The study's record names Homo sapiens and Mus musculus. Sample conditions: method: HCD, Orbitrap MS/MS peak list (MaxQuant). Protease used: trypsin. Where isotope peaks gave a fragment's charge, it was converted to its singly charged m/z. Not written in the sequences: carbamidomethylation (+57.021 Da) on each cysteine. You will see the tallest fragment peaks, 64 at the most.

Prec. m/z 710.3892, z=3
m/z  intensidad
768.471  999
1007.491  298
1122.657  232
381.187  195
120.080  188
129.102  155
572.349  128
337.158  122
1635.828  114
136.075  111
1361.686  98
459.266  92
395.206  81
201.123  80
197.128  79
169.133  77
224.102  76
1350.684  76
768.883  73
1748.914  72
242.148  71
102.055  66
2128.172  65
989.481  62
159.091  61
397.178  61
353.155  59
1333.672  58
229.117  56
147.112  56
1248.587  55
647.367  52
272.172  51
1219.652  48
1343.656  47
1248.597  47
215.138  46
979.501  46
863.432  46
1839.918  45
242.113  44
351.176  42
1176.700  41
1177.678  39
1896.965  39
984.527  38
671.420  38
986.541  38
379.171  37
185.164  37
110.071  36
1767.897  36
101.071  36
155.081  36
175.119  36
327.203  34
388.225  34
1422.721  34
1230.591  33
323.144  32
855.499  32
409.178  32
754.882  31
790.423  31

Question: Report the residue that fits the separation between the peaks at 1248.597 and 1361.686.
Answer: Observed difference: 113.089. Matching residue: leucine or isoleucine (L/I). Residue mass: 113.084.

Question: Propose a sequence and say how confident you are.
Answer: MRLFVSEGSPGSLPVLAAAAR
Estimated probability: 99%
Competing matches: none

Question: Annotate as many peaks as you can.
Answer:
- 102.055: immonium E
- 120.080: immonium F
- 155.081: int. PG
- 169.133: int. PV-CO
- 175.119: y_1
- 197.128: int. PV
- 201.123: b_3++
- 224.102: int. GSP-H2O
- 242.113: int. GSP
- 327.203: int. LAAA
- 388.225: y_4
- 459.266: y_5
- 572.349: y_6
- 647.367: b_5
- 671.420: y_7
- 768.471: y_8
- 863.432: b_7
- 979.501: a_9
- 989.481: b_9-H2O
- 1007.491: b_9
- 1122.657: y_12
- 1230.591: b_12-H2O
- 1248.597: b_12
- 1343.656: b_13-H2O
- 1361.686: b_13